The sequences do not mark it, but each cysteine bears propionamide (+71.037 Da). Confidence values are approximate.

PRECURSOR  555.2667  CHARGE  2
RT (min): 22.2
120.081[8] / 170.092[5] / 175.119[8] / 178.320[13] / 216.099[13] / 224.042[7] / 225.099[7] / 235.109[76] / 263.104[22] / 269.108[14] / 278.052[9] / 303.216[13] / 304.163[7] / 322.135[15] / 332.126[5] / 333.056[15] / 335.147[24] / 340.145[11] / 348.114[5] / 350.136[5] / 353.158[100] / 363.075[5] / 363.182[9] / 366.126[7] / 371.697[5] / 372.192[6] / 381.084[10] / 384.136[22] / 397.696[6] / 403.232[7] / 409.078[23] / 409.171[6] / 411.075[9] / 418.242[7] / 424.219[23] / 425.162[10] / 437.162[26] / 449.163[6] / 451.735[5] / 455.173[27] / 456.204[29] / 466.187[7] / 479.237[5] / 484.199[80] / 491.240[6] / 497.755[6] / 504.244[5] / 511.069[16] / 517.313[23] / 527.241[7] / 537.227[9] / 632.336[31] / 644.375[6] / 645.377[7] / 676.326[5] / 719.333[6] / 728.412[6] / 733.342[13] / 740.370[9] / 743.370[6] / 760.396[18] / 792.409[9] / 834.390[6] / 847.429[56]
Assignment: DFSQDVDRK [confident, 99%]
Modifications: none; Theoretical neutral mass: 1108.5149 Da; Intensity explained: 32%; Bond coverage: 7 of 8; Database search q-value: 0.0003; Precursor neutral mass: 1108.519 Da; Residues the ladder does not order: R8-K9
Assigned peaks: 303.216 = y2; 418.242 = y3; 517.313 = y4; 632.336 = y5; 760.396 = y6; 847.429 = y7; 424.219 = y7^2; 497.755 = y8^2; 263.104 = b2; 350.136 = b3; 743.370 = y6-NH3; 371.697 = y6-H2O^2; 372.192 = y6-NH3^2; 332.126 = b3-H2O; 235.109 = a2; 120.081 = imm F

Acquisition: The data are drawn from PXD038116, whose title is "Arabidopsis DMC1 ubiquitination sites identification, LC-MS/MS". The study asks how the meiotic recombinase DMC1 of Arabidopsis is ubiquitinated and degraded. Recombinant DMC1 expressed in and purified from E. coli was ubiquitinated in vitro and analysed by LC-MS/MS to map ubiquitinated lysines. The sample: organism: Arabidopsis thaliana; material: recombinant DMC1 protein purified from Escherichia coli; treatment: in vitro ubiquitination assay. Enzymatic digestion was performed using trypsin. Note that the instrument was Orbitrap Fusion Lumos.